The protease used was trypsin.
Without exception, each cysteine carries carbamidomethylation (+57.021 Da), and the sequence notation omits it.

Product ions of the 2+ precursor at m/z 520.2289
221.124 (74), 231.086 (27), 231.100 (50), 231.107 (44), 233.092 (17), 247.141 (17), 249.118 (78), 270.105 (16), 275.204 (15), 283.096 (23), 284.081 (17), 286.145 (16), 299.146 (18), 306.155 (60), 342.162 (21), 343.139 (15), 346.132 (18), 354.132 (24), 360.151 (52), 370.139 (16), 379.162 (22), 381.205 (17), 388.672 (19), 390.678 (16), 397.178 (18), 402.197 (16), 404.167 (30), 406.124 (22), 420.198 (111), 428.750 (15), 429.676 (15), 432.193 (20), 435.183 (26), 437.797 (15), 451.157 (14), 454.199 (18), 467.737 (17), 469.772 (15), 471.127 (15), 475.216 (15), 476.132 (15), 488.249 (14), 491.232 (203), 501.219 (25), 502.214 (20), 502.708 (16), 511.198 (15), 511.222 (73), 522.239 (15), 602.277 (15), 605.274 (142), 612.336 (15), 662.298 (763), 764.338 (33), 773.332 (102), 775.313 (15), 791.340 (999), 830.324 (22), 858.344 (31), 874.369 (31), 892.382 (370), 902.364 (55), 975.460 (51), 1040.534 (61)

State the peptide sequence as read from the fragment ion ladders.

For precursor m/z 520.2289 and charge 2+: neutral mass 1038.443 Da.

In the y series, reading runs from the C-terminus and begins at water plus a proton (19.018):
y2 306.155: +287.137 = maybe M + R, or T + W; order not shown
y3 420.198: +114.043 = N
y4 491.232: +71.034 = A
y5 605.274: +114.042 = N
y6 662.298: +57.024 = G
y7 791.340: +129.042 = E
y8 892.382: +101.042 = T
MH+ exceeds the last y ion by 147.07, corresponding to F

Take a proton (1.007) as the start and read the b series from the N-terminus:
b2 249.118: +248.111 = maybe F + T; order not shown
b(n) 435.183: +186.065 = maybe W, or A + D, or E + G; order not shown

Together the steps give FTEGNAN<gap 287.137>, with each open stretch written as its mass.

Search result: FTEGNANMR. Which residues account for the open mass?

MR accounts for the 287.137 gap (calc. 287.142).
Total: 1038.455 Da calculated, 1038.443 Da from the precursor.

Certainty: near certain
Peak identities: {"221.124": "a2", "231.107": "b2-H2O", "249.118": "b2", "306.155": "y2", "360.151": "b3-H2O", "420.198": "y3", "435.183": "b4", "491.232": "y4", "511.222": "p-H2O²⁺", "605.274": "y5", "662.298": "y6", "773.332": "y7-H2O", "791.340": "y7", "874.369": "y8-H2O", "892.382": "y8"}